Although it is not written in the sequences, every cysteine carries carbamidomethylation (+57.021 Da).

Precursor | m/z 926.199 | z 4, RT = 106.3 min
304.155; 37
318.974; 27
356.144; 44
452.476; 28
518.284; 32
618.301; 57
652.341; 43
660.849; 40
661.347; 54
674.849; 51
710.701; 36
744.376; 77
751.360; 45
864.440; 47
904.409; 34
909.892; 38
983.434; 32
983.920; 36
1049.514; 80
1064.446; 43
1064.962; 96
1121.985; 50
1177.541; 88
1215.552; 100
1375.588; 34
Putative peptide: KTDKDYLGQWLLIYFGFTHCPDVCPEELEK
Posterior probability: 90%
Theoretical neutral mass: 3700.7582 Da | Cleavages seen: 11 of 29 | Protein: Protein SCO1 homolog, mitochondrial (SCO1, O75880) | Protein's organism: Homo sapiens | Residues whose order the peaks leave open: K1-Y6, G8-Q9, Y14-H19, P21-V23, P25-E26, E27-K30
Marked peaks: 518.284: y4 | 744.376: y6 | 904.409: y7 | 1215.552: y10 | 1375.588: y11 | 1064.446: y17(2+) | 1177.541: y19(2+) | 751.360: b6 | 864.440: b7 | 1049.514: b9 | 618.301: b10(2+) | 674.849: b11(2+) | 356.144: internal PEE

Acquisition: Material from Homo sapiens was analysed. Sample conditions: strain: SGBS; material: differentiating adipocytes (cells); treatment: adipogenic differentiation; extract: acetyl-lysine immunoaffinity enriched peptides. For digestion, trypsin was used. Mass spectrometer: Q Exactive HF.